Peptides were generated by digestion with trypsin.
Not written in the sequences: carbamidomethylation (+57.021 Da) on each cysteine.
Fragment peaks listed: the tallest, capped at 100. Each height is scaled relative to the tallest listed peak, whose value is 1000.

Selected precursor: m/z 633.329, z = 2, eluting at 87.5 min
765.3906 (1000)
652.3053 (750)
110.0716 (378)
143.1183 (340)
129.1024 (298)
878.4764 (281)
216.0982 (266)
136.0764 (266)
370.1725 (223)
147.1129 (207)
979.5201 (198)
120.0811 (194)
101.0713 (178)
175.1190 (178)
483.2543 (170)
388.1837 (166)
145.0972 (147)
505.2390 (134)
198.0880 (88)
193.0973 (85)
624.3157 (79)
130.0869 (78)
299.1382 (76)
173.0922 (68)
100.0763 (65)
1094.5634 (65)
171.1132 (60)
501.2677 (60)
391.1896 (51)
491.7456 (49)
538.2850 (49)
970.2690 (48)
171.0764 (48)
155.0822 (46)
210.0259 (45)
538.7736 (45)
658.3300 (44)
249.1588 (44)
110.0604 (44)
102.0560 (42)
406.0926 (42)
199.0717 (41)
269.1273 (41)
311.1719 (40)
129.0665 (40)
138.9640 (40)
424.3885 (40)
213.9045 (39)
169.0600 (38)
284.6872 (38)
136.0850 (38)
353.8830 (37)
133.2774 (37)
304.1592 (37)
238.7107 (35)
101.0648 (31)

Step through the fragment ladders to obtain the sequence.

Taking the precursor at m/z 633.329 with its charge of 2+, we get a neutral mass of 1264.643 Da.

y-ion ladder, read starting at the C-terminus, from H2O plus a proton (19.018):
y1 175.1190: +156.1012 = R
y2 304.1592: +129.0402 = E
y3 391.1896: +87.0304 = S
y4 505.2390: +114.0494 = N
y5 652.3053: +147.0663 = F
y6 765.3906: +113.0853 = L/I
y7 878.4764: +113.0858 = L/I
y8 979.5201: +101.0437 = T
Gap between the last y ion and the whole peptide (MH+): 286.13 = a stretch of undetermined residues

Take a proton (1.007) as the start and read the b series from the N-terminus:
b2 173.0922: +172.0849 = a gap (could be A + T, in either order)
b4 388.1837: +215.0915 = a gap (could be N + T, or Q + S, in either order)
b5 501.2677: +113.0840 = L/I

Joining the ladders at b 173.0922 and y 979.5201: 114.05 = N

Result: (172.0849 Da)NTLLFNSER, incomplete where a mass is shown. Each L may be isoleucine.

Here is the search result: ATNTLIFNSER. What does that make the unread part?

AT weighs 172.085, for the gap of 172.0849.
Its calculated mass is 1264.641 Da, and the precursor gives 1264.643.

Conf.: 0.99
Matched peaks: y6 (765.3906) | y5 (652.3053) | y7 (878.4764) | int(TN) (216.0982) | b4-H2O (370.1725) | y8 (979.5201) | imm. F (120.0811) | y1 (175.1190) | b5-H2O (483.2543) | b4 (388.1837) | a2 (145.0972) | y4 (505.2390) | int(TN-H2O) (198.0880) | b2 (173.0922) | b5 (501.2677) | y3 (391.1896) | y9-H2O++ (538.2850) | b2-H2O (155.0822) | y9-NH3++ (538.7736) | imm. E (102.0560) | b3-H2O (269.1273) | y2 (304.1592)